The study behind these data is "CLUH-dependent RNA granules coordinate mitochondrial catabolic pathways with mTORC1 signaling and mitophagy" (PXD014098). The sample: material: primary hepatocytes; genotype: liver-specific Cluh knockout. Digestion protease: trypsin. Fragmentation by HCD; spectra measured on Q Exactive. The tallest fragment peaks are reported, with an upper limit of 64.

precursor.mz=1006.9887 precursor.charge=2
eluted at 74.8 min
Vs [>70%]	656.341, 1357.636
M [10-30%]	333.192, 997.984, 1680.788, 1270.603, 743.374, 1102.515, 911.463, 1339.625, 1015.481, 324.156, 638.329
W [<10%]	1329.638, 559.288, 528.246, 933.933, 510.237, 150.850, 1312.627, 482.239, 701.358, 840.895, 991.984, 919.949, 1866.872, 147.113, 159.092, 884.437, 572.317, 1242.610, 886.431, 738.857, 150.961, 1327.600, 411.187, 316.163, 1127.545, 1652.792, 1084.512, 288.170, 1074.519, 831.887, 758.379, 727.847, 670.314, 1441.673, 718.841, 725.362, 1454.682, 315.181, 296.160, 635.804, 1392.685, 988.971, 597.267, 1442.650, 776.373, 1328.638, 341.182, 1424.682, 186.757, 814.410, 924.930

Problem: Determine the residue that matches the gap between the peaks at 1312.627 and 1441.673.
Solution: Measured gap 129.046 versus residue mass 129.043: a match to glutamate (E).

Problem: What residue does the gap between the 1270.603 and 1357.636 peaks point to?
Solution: Spacing 87.033 -> serine (S), residue mass 87.032.

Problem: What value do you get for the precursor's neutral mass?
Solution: It comes to 2011.963 Da, via (m/z − 1.00728) × 2.

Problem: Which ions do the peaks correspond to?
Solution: 147.113: y1, 159.092: immonium W, 315.181: y2-H2O, 316.163: y2-NH3, 324.156: int PPE, 333.192: y2, 411.187: int SPPE, 510.237: int PPEW, 559.288: y4, 572.317: b6, 635.804: b13²⁺, 638.329: y5-H2O, 656.341: y5, 670.314: b14-H2O²⁺, 701.358: b7, 718.841: b15-H2O²⁺, 725.362: y6-H2O, 727.847: b15²⁺, 743.374: y6, 758.379: b8, 776.373: b16²⁺, 814.410: y7, 831.887: b17-H2O²⁺, 840.895: b17²⁺, 884.437: y16²⁺, 886.431: b9, 911.463: y8, 919.949: y17²⁺, 924.930: b18-H2O²⁺, 933.933: b18²⁺, 997.984: parent-H2O²⁺, 1015.481: b10, 1074.519: a11, 1084.512: b11-H2O, 1102.515: b11, 1127.545: y10, 1242.610: a13, 1270.603: b13, 1312.627: y12, 1329.638: a14, 1339.625: b14-H2O, 1357.636: b14, 1441.673: y13, 1454.682: b15, 1652.792: a17, 1680.788: b17, 1866.872: b18

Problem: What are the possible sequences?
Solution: {"SSAGLREGQESPASPPEWK": 0.99}

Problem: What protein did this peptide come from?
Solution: Dimethylglycine dehydrogenase, mitochondrial (Dmgdh, Q9DBT9), residues 22 to 40.

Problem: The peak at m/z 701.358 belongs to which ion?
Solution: That's b7 at m/z 701.358, in other words the first 7 residues (SSAGLRE), charge 1+.